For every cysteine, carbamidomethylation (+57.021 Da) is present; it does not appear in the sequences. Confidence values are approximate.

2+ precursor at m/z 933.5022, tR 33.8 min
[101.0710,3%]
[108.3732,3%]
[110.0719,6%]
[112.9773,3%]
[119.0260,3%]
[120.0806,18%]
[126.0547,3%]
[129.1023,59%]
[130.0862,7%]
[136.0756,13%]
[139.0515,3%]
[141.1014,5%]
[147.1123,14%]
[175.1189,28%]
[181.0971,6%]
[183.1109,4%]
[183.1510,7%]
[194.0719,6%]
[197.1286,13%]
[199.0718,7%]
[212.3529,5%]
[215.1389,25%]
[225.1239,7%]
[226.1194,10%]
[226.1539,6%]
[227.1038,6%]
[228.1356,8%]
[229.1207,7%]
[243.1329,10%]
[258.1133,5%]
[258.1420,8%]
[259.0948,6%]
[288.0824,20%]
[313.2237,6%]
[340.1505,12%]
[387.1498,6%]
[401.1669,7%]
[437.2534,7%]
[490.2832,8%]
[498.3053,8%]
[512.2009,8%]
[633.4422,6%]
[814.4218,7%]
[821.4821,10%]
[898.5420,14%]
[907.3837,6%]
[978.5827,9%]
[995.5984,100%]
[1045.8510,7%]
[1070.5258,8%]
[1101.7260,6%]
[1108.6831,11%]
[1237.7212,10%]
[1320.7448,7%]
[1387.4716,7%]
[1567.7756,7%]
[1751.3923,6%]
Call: EIDGDVEIPPNKATVLR (90%)
Modified residues: none
Formula: C81H136N22O28
Calculated monoisotopic mass: 1864.9894 Da
Matched intensity: 46%
Neutral mass: 1864.990 Da
Annotated peaks: y1 at 175.1189, a2 at 215.1389, b2-18 at 225.1239, b2 at 243.1329, internal DGD at 288.0824, b3-18 at 340.1505, internal DGDV at 387.1498, internal IDGD at 401.1669, internal PPNK at 437.2534, y9^2+ at 498.3053, b5-18 at 512.2009, y8 at 898.5420, y9-17 at 978.5827, y9 at 995.5984, y10 at 1108.6831, y11 at 1237.7212

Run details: Sample details: run type: standard. How were the ions fragmented? By HCD. Sample: chemically synthesised peptides.